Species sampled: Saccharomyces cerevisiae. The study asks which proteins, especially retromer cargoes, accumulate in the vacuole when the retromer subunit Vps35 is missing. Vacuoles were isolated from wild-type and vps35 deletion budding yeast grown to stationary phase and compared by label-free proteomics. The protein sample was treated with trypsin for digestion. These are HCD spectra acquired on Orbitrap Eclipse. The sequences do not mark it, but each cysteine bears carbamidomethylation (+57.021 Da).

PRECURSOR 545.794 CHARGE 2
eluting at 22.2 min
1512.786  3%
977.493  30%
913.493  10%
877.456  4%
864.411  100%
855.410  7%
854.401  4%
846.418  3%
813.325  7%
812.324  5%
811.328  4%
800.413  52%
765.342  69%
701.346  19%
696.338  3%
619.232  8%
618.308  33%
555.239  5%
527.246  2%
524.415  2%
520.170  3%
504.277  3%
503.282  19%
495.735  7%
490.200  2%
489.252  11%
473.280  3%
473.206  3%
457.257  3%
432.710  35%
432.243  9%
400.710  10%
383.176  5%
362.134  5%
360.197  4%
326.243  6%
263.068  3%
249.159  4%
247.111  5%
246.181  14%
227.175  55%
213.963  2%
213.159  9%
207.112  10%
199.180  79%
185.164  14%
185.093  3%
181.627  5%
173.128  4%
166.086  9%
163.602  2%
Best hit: ILVM(+15.99)DAGEVK
How sure: 75%
Competing matches: IIVM(+15.99)DAGEVK [25%]
These differ only by I and L, which have the same mass.
Annotation for the leading candidate:
  246.181 y2
  432.243 y4
  503.282 y5
  618.308 y6
  765.342 y7
  383.176 y7(2+)
  864.411 y8
  432.710 y8(2+)
  977.493 y9
  489.252 y9(2+)
  227.175 b2
  326.243 b3
  473.280 b4
  701.346 y7-CH4SO
  800.413 y8-CH4SO
  400.710 y8-CH4SO(2+)
  913.493 y9-CH4SO
  199.180 a2
  185.164 int(LV-CO)
  213.159 int(LV)
  247.111 int(VM(+15.99))
  263.068 int(M(+15.99)D)
  360.197 int(LVM(+15.99))
  362.134 int(VM(+15.99)D)